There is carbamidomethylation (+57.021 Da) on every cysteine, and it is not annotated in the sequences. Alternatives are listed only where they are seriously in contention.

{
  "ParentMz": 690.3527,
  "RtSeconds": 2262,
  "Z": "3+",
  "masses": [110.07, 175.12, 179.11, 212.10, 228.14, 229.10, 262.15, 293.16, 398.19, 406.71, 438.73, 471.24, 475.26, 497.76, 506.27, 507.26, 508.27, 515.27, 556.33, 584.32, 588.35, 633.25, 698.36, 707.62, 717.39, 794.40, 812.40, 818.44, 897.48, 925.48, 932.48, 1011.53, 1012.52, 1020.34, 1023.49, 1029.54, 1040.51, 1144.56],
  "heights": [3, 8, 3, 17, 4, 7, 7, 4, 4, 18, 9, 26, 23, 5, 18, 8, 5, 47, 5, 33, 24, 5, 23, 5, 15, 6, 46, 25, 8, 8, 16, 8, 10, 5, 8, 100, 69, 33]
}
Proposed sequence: RENALNNLDPNTELNVSR
Probability correct: 99%
Competing matches: -
Precursor error: +3.2 ppm; Protein: Dystrobrevin alpha (DTNA, Q9Y4J8); Position in protein: 63-80
Matched peaks: y1 (175.12), internal-PN (212.10), internal-LN (228.14), internal-NN (229.10), y2 (262.15), b7-NH3²⁺ (398.19), b7²⁺ (406.71), b4 (471.24), y4 (475.26), y9-H2O²⁺ (506.27), y9²⁺ (515.27), a5 (556.33), b5 (584.32), y5 (588.35), b6 (698.36), y6 (717.39), b7-H2O (794.40), b7 (812.40), y7 (818.44), b8 (925.48), y8 (932.48), y9-H2O (1011.53), y9-NH3 (1012.52), b9-NH3 (1023.49), y9 (1029.54), b9 (1040.51), y10 (1144.56)

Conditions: Sampled organism(s): Homo sapiens. Ions fragmented via HCD.